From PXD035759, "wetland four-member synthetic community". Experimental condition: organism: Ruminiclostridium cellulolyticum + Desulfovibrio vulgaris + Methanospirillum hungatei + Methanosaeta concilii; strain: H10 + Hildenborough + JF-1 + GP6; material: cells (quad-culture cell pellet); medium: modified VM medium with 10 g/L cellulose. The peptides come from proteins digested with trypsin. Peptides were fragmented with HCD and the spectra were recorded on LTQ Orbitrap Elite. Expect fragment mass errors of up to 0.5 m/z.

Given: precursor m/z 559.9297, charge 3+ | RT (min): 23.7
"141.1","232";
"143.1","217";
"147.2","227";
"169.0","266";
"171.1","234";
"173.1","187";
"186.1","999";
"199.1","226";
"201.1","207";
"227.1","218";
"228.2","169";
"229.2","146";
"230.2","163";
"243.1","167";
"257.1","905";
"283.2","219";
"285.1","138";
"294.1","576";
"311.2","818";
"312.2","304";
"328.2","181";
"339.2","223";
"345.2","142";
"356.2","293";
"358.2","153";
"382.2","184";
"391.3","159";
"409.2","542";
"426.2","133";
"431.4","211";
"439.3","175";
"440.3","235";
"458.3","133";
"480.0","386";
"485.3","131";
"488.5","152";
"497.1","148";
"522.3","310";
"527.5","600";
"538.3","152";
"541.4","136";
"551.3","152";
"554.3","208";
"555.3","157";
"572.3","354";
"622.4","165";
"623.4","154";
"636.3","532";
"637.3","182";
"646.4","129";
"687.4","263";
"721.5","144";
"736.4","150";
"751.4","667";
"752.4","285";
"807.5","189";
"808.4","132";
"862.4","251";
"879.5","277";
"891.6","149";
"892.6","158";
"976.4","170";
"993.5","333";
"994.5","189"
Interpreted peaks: 147.2 [y1 +K], 294.1 [y2 +M[+15.9949]], 409.2 [y3 +D], 522.3 [y4 +L], 636.3 [y5 +N], 751.4 [y6 +D], 879.5 [y7 +Q], 440.3 [y7²⁺], 993.5 [y8 +N], 186.1 [b2 +AN], 257.1 [b3 +A], 356.2 [b4 +V], 485.3 [b5 +E], 572.3 [b6 +S], 862.4 [y7-NH3], 976.4 [y8-NH3], 339.2 [b4-NH3], 391.3 [b8-H2O²⁺ or y3-H2O], 637.3 [y5 13C], 752.4 [y6 13C], 994.5 [y8 13C]
Rank 1: ANAVESLNQDNLDM[+15.9949]K [99%]
PTMs: oxidation on M14; Molecular formula: C67H112N20O28S; Precursor error: -0.2 ppm; Matched intensity: 47%; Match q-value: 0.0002; Source protein: Phage shock protein A, PspA (Ccel_0025, B8I3T6); Position in protein: 189-203; Precursor neutral mass: 1676.767 Da; Order not shown by the fragments: A1-N2